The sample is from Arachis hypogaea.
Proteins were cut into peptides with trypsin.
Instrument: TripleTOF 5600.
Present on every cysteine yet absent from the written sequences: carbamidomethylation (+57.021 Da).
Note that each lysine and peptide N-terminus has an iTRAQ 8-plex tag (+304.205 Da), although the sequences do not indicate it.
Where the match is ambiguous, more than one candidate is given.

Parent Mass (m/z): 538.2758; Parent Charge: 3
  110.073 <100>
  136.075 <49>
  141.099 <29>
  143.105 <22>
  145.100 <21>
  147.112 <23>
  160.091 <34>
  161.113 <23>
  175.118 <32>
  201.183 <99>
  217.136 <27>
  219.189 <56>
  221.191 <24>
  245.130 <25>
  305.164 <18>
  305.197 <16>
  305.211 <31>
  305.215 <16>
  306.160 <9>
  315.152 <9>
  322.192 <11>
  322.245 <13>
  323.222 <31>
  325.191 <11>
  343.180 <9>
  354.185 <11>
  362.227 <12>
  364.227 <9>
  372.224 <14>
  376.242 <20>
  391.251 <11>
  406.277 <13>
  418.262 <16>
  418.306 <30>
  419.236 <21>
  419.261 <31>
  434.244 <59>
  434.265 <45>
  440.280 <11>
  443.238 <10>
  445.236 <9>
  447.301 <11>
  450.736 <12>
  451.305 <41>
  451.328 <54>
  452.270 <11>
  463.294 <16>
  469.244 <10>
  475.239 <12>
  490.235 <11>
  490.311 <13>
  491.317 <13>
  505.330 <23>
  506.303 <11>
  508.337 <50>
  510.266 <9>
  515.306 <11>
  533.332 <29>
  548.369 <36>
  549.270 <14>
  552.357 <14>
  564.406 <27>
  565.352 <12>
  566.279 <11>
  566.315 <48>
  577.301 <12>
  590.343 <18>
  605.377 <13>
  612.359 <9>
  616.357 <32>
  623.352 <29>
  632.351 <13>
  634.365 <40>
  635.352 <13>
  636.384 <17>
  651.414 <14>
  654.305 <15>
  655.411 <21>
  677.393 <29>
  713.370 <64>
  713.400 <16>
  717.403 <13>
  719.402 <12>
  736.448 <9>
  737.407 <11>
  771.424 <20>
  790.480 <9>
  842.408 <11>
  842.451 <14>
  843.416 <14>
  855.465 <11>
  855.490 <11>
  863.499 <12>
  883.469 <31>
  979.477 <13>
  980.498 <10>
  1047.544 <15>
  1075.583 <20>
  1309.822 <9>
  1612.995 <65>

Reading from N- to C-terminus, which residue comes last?
R = arginine.

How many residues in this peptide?
Number of residues: 10.

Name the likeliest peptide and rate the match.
{"EVTHEFPFFR": "firm, 99%"}

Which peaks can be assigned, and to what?
imm(H) 110.073, y1 175.118, y2-NH3 305.164, tag ion 305.211, y2 322.192, b1 434.244, b5(2+) 450.736, y3 469.244, y7(2+) 490.235, a2 505.330, b2-H2O 515.306, b2 533.332, y4-NH3 549.270, y4 566.315, b3-H2O 616.357, b3 634.365, y5 713.370, b4 771.424, y6 842.408, y7 979.477, b6 1047.544

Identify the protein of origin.
Alpha/beta hydrolase fold-3 domain-containing protein (Ahy_B10g103163, A0A444X3C5), residues 10 to 19.

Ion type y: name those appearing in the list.
y1, y2, y3, y4, y5, y6 and y7.